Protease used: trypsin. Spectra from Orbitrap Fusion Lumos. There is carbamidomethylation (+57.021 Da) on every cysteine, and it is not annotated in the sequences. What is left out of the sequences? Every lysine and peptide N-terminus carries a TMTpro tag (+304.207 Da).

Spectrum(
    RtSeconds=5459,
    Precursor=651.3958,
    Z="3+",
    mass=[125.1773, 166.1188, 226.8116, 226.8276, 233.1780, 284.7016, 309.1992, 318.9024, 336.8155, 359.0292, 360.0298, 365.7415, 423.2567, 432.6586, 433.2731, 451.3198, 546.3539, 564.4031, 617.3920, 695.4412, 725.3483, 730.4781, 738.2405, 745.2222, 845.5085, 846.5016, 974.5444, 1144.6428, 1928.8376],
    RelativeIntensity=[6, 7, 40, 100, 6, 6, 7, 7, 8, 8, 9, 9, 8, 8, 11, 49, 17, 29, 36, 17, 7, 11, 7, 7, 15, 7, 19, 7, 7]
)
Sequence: QLAIDEIGLMLK (near certain)
Chemical formula: C76[13C]14H156N16[15N]4O24S
Calculated monoisotopic mass: 1951.1673 Da
Error: -0.9 ppm
Bonds covered: 10 of 11
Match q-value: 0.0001
Neutral mass: 1951.166 Da
Residues the ladder does not order: I7-G8
Annotation:
- 433.27: b1
- 451.32: y1
- 546.35: b2
- 564.40: y2
- 617.39: b3
- 695.44: y3
- 730.48: b4
- 845.51: b5
- 974.54: b6
- 1144.64: b8